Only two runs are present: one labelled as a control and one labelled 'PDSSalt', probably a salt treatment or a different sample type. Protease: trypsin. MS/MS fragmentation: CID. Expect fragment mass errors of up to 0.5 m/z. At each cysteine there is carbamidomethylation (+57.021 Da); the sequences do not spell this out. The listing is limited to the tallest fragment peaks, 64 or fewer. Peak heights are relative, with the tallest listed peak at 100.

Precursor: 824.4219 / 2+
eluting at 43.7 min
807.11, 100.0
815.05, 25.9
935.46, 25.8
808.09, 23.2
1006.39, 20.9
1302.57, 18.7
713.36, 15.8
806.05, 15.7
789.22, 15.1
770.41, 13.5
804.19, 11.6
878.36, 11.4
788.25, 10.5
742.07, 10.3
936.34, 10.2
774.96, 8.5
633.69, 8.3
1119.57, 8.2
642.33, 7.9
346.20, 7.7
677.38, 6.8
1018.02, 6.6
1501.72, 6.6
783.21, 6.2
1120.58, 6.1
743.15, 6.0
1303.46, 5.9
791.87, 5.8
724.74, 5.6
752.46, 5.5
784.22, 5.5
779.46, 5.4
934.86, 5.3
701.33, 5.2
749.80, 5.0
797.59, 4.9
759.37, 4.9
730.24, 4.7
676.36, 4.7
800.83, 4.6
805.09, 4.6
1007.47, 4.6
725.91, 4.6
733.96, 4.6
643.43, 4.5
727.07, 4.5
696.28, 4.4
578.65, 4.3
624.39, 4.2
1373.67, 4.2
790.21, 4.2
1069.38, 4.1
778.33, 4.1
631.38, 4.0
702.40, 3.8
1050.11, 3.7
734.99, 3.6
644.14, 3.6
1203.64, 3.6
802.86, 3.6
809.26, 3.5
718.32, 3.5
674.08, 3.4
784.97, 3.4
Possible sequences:
1) AITSGVLAGCSDAVAQK 99%
Modified residues: only the fixed ones
Error: -0.3 ppm
Bond coverage: 11 of 16
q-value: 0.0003
Order not shown by the fragments: I2-V6, D12-A13
Fragment ions:
- y3, 346.20
- b7-H2O, 624.39
- y6, 631.38
- b7, 642.33
- y7-NH3, 701.33
- b8, 713.36
- y7, 718.32
- b9-H2O, 752.46
- b9, 770.41
- y16++, 789.22
- y8, 878.36
- y9, 935.46
- y9 isotope, 936.34
- y10, 1006.39
- y10 isotope, 1007.47
- y11, 1119.57
- y11 isotope, 1120.58
- b13, 1203.64
- b14, 1302.57
- b14 isotope, 1303.46
- b15, 1373.67
- b16, 1501.72